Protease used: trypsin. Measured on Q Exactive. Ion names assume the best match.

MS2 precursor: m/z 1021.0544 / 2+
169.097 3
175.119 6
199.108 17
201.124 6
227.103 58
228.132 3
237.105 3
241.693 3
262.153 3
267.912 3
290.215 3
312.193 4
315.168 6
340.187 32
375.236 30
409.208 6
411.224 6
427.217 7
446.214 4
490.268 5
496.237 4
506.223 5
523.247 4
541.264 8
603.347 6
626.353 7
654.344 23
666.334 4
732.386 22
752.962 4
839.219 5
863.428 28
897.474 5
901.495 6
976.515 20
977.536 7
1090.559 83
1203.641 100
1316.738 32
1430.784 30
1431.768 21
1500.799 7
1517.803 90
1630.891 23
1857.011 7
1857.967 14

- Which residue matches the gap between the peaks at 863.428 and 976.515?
  The separation is 113.087, consistent with leucine or isoleucine (L/I) at residue mass 113.084.

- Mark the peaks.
  y(1) = 175.119, y(2) = 262.153, y(3) = 375.236, y(4) = 490.268, y(5) = 603.347, y(6) = 732.386, y(7) = 863.428, y(8) = 976.515, y(9) = 1090.559, y(10) = 1203.641, y(11) = 1316.738, y(12) = 1430.784, y(13) = 1517.803, y(14) = 1630.891, b(4) = 411.224, int. AP = 169.097, int. PE-CO = 199.108, int. IS = 201.124, int. PE = 227.103, int. ISN = 315.168, int. PEI = 340.187, int. PEIS = 427.217, int. PEISN = 541.264, int. PEISNL = 654.344

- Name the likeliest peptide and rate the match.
  IAPEISNLINLMELDISR (almost certain, 99%)

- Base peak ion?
  The ion at m/z 1203.641 is y(10), corresponding to the last 10 residues (INLMELDISR), charge 1+.